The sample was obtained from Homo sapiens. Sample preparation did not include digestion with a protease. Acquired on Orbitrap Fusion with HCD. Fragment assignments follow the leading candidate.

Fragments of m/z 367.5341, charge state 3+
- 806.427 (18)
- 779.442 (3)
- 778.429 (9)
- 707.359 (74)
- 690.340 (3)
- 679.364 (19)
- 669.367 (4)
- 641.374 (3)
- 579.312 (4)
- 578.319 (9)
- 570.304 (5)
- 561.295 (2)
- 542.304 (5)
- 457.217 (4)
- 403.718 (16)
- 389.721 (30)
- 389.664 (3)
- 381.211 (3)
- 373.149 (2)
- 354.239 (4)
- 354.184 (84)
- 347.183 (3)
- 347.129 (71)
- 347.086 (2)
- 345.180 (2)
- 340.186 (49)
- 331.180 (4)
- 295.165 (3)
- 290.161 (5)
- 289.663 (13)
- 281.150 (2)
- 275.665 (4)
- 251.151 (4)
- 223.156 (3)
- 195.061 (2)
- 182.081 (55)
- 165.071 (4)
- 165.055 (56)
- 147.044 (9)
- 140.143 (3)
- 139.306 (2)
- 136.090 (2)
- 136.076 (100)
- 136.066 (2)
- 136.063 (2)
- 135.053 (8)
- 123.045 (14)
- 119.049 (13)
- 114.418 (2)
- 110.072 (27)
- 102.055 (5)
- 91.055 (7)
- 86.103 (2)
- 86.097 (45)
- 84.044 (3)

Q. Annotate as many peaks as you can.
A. 182.081 = y1 +Y; 295.165 = y2 +L; 251.151 = b2 +HL; 578.319 = b5 +RGN; 289.663 = b5 2+; 707.359 = b6 +E; 354.184 = b6 2+; 806.427 = b7 +V; 403.718 = b7 2+; 561.295 = b5-NH3; 281.150 = b5-NH3 2+; 690.340 = b6-NH3; 345.180 = b6-H2O 2+; 223.156 = a2; 679.364 = a6; 778.429 = a7; 457.217 = internal RGNE; 84.044 = Imm-E-H2O; 86.097 = Imm-L/I; 102.055 = Imm-E; 110.072 = Imm-H; 136.076 = Imm-Y

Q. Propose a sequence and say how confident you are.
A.
* HLRGNEVLY | high

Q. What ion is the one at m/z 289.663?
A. Ion b5 2+ is the peak at m/z 289.663: the first 5 residues (HLRGN), charge 2+.

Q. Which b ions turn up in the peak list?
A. b2, b5, b6 and b7.

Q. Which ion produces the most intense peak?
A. At m/z 136.076 the ion is Imm-Y, which denotes the immonium ion of tyrosine.

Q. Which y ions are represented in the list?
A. y1 and y2.